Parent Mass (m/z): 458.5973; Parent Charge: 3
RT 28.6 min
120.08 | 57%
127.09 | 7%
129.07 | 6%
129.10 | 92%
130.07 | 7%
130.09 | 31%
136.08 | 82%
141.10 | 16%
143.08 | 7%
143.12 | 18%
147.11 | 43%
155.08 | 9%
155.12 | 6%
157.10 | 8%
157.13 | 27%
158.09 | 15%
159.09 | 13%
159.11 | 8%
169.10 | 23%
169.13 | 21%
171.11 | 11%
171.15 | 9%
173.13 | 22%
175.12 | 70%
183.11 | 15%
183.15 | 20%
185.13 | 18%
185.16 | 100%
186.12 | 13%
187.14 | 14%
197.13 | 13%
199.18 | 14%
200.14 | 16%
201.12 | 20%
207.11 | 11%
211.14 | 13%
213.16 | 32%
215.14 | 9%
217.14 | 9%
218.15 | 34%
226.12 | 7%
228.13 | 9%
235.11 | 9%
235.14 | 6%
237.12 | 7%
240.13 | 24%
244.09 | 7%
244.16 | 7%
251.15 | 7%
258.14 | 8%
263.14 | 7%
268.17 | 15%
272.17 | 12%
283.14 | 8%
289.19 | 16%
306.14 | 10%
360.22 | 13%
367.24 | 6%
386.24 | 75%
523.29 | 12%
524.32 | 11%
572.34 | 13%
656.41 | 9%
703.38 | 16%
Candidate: AGKPLGVEVYAAAK, probability 0.99
Formula: C63H104N16O18
Precursor error: -1.0 ppm
Explained intensity: 40%
Bonds covered: 7 of 13
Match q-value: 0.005
Residues whose order the peaks leave open: A1-G2, K3-G6, V7-V9
Peaks accounted for:
129.10 → y1-H2O
136.08 → Imm-Y
120.08 → b3-H2O++
147.11 → y1
218.15 → y2
130.09 → y1-NH3
240.13 → b3-NH3
169.10 → b4-NH3++
201.12 → y2-NH3
289.19 → y3
200.14 → y2-H2O
268.17 → internal PLG
360.22 → y4
523.29 → y5
524.32 → b6
306.14 → internal YAA
367.24 → internal PLGV
129.07 → b2

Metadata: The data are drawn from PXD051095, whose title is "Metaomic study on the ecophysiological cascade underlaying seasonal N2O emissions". Conditions of this sample: organism: wastewater treatment plant microbial community; extract: total protein, tryptic peptides. Protease: trypsin. Fragmentation: HCD; instrument: Q Exactive Plus.